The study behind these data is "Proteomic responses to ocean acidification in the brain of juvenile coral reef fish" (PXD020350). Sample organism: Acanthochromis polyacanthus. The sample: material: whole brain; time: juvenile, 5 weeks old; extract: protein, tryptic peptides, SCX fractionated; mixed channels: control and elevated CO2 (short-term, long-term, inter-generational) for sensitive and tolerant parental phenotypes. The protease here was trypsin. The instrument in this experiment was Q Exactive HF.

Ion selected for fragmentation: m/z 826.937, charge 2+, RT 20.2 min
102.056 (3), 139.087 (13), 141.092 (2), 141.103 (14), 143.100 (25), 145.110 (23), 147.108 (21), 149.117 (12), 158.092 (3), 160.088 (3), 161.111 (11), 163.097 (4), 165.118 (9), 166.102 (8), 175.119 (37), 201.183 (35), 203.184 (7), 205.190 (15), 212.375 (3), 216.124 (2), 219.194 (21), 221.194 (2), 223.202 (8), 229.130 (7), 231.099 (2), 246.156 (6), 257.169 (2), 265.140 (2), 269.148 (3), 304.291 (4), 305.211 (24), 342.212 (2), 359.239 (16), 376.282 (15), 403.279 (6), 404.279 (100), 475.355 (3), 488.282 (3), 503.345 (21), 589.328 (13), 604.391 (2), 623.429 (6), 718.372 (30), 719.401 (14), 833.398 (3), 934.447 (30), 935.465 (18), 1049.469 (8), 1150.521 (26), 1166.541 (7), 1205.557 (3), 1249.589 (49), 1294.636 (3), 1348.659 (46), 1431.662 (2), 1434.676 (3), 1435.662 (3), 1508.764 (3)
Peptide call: [iTRAQ8plex]-VVTDTDETELAR
Confidence: 0.99
Chemical formula: C62[13C]7H117N18[15N]O27
Explained intensity: 53%
Organism: Acanthochromis polyacanthus
Measured neutral mass: 1651.859 Da
Order taken from the database: none
Peaks accounted for:
- b1, 404.279
- y11, 1249.589
- y1, 175.119
- y6, 718.372
- y8, 934.447
- y10, 1150.521
- intact tag, 305.211
- b2, 503.345
- y3, 359.239
- a1, 376.282
- y5, 589.328
- y9, 1049.469
- y2-NH3, 229.130
- y2, 246.156
- y1-NH3, 158.092
- immonium E, 102.056
- a2, 475.355
- b9, 1294.636
- y7, 833.398
- y4, 488.282
- y3-NH3, 342.212
- b3, 604.391
- internal ET, 231.099